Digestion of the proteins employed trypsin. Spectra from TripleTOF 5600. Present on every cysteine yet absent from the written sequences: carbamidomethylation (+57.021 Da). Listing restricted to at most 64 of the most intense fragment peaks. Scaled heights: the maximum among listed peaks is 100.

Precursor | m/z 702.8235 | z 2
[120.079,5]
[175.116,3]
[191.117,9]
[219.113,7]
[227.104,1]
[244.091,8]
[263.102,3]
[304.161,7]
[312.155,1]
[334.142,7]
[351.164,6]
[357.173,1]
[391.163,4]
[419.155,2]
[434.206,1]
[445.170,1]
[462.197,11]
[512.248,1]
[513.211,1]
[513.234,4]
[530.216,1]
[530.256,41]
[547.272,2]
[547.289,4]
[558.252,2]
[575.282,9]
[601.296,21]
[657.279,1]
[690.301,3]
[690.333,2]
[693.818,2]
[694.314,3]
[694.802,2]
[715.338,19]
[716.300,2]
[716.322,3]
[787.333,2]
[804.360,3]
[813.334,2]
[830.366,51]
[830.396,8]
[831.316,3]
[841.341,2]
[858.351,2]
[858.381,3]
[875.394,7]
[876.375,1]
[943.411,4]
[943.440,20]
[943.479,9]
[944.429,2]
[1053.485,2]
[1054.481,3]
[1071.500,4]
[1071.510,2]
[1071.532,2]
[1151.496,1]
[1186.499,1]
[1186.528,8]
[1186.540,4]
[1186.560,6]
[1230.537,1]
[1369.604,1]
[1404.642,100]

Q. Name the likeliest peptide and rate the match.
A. AFDQIDNAPEER
Confidence: confident
Competing matches: none in contention

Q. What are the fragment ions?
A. 1404.64: p; 830.37: y_7; 530.26: y_4; 601.30: y_5; 943.44: y_8; 715.34: y_6; 462.20: b_4; 191.12: a_2; 575.28: b_5; 1186.53: y_10; 244.09: internal DQ; 334.14: b_3; 875.39: b_8; 304.16: y_2; 219.11: b_2; 120.08: imm F; 547.29: a_5; 391.16: internal FDQ; 513.23: y_4-NH3; 1054.48: y_9-NH3; 175.12: y_1; 694.31: p-NH3^2+; 804.36: b_7; 690.30: b_6; 263.10: internal FD; 558.25: b_5-NH3; 693.82: p-H2O^2+; 1053.49: y_9-H2O; 1071.51: y_9; 813.33: y_7-NH3; 858.35: b_8-NH3; 787.33: b_7-NH3; 227.10: internal PE; 512.25: y_4-H2O; 1230.54: b_11; 434.21: a_4; 445.17: b_4-NH3

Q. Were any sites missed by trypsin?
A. No missed sites.

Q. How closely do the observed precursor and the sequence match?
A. The error is +0.5 ppm, given a calculated m/z of 702.8231.

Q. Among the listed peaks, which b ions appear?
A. b2, b3, b4, b5, b6, b7, b8 and b11.

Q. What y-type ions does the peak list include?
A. y1, y2, y4, y5, y6, y7, y8, y9 and y10.